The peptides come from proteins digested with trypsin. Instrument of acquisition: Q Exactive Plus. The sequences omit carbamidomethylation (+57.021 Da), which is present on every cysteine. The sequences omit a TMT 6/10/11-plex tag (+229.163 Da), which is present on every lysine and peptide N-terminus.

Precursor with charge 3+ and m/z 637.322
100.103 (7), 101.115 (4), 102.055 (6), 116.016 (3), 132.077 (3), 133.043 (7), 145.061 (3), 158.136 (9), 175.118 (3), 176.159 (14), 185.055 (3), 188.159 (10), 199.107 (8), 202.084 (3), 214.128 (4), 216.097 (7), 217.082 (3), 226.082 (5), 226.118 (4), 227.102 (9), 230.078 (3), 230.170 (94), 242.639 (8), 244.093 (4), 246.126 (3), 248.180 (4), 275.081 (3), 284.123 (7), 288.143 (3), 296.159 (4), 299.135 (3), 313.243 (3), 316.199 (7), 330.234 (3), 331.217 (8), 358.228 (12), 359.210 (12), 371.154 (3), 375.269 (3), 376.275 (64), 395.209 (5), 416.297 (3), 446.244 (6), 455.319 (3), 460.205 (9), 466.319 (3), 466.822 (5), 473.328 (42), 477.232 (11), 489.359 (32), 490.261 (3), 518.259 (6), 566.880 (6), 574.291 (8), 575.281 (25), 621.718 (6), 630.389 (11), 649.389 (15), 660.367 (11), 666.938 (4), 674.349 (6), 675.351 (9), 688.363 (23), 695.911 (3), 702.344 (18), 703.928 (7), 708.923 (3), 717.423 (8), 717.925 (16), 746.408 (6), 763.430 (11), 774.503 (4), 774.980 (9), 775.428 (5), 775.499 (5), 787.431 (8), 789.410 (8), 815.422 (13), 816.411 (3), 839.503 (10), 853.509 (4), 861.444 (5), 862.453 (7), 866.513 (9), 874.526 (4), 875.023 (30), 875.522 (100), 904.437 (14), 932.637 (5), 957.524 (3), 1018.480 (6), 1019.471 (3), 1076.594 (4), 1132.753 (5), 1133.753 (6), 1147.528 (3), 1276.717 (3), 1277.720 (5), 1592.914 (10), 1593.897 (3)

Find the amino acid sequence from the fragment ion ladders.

The neutral mass calculated from the precursor m/z 637.322 and charge 3+ is 1908.944 Da.

y ladder from the C-terminus, baseline water + proton = 19.018:
y1 376.275: +357.257 = K(+229.16)
y2 489.359: +113.084 = L/I
y3 649.389: +160.030 = C(+57.02)
y4 763.430: +114.041 = N
Step from the last y ion to MH+: 1146.52 = an unresolved gap

With a proton (1.007) as the starting point, the b ladder from the N-terminus reads:
b1 358.228: +357.221 = Q with the terminal +229.16
b2 518.259: +160.031 = C(+57.02)
b3 575.281: +57.022 = G
b4 688.363: +113.082 = L/I
b5 789.410: +101.047 = T
b6 904.437: +115.027 = D
b7 1018.480: +114.043 = N
b8 1147.528: +129.048 = E

Record: peptide QCGLTDNENCLK, matched; mass 1908.944 Da, calculated. Caveat: nothing in these steps tells L from I.

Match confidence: 99%
What each peak is: y1 376.275 | y2 489.359 | y3 649.389 | y4 763.430 | b1 358.228 | b2 518.259 | b3 575.281 | b4 688.363 | b5 789.410 | b6 904.437 | b7 1018.480 | b8 1147.528 | y4-NH3 746.408 | a1 330.234 | a2 490.261 | a4 660.367 | imm E 102.055 | imm C(cam) 133.043 | cleaved tag 230.170